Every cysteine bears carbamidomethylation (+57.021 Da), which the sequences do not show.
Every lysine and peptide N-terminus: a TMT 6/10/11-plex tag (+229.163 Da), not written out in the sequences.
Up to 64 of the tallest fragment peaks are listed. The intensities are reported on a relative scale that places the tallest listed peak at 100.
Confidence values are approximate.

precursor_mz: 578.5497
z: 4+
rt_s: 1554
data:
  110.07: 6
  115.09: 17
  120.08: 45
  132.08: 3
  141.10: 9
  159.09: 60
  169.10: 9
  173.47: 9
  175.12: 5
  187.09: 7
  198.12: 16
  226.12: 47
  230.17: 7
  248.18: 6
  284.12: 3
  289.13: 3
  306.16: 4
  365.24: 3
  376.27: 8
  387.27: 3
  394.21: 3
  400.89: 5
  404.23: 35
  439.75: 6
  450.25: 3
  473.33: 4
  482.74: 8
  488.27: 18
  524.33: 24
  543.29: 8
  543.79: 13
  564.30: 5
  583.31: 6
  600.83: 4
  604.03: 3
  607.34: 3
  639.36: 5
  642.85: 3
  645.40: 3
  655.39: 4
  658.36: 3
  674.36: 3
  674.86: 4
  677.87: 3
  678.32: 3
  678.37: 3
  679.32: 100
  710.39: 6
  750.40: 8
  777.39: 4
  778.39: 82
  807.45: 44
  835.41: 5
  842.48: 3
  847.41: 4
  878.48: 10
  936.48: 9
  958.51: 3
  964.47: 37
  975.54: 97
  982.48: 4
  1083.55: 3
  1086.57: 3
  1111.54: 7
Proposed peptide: GYGGDVWFPQPAPADHVLR
Assignment confidence: secure, 99%
Chemical formula: C105[13C]4H156N27[15N]O28
Calculated mass: 2310.1748 Da
Precursor mass error: -2.2 ppm
Intensity explained: 86%
Cleavages seen: 14 of 18
Source protein: Formate dehydrogenase (FDH, G0SGU4)
Organism: Chaetomium thermophilum
Observed mass: 2310.170 Da
Marked peaks:
ion	m/z
y1	175.12
y3	387.27
y4	524.33
y5	639.36
y6	710.39
y7	807.45
y7²⁺	404.23
y8	878.48
y8²⁺	439.75
y9	975.54
y9²⁺	488.27
y11²⁺	600.83
y11³⁺	400.89
y12²⁺	674.36
b2	450.25
b4	564.30
b5	679.32
b6	778.39
b7	964.47
b8	1111.54
y9-NH3	958.51
y10-NH3	1086.57
y10-H2O²⁺	543.29
y10-NH3²⁺	543.79
a6	750.40
a7	936.48
a8	1083.55
int. PA-CO	141.10
int. PA	169.10
int. PQ-CO	198.12
int. PQ	226.12
int. PAD	284.12
int. PQPA	394.21
immonium H	110.07
immonium F	120.08
immonium W	159.09
tag ion	230.17
y12²⁺ isotope	674.86

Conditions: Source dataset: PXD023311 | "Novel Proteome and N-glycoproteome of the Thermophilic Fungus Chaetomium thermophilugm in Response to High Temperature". Biological source: Thermochaetoides thermophila. Recorded for this sample: strain: CGMCC 3.17990; material: mycelium; medium: CCM medium; time: 3 days growth; temperature: 30, 50 and 55 °C mixed in one TMT set; fraction: 7. Proteolysis was carried out with trypsin. Instrument: Q Exactive Plus; fragmentation: HCD.